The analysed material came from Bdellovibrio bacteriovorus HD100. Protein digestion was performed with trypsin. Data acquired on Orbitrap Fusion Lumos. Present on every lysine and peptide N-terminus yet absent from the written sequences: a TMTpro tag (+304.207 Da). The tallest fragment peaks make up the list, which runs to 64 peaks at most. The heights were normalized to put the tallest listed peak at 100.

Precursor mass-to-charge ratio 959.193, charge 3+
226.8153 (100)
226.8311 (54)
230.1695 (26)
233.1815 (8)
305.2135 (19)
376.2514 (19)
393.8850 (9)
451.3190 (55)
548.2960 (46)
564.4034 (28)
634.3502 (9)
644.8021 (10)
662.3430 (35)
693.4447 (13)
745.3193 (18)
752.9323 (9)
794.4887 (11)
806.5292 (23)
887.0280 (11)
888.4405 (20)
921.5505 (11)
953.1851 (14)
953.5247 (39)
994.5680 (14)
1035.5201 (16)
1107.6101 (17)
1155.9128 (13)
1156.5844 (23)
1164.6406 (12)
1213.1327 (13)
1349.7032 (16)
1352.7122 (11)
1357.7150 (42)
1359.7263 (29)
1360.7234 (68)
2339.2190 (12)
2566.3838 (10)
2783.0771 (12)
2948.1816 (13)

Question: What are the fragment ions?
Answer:
  305.2135 tag ion
  376.2514 b1
  451.3190 y1
  548.2960 b3
  564.4034 y2
  634.3502 a4
  662.3430 b4
  693.4447 y3
  794.4887 y8^2
  806.5292 y4
  887.0280 y10^2
  888.4405 b6
  921.5505 y5
  953.1851 prec-18^3
  953.5247 prec-17^3
  994.5680 y12^2
  1035.5201 b14^2
  1107.6101 y14^2
  1156.5844 b16^2
  1164.6406 y15^2
  1213.1327 b17^2

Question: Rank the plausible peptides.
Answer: AGDNPENTNASFKDLEIK
Estimated probability: 99%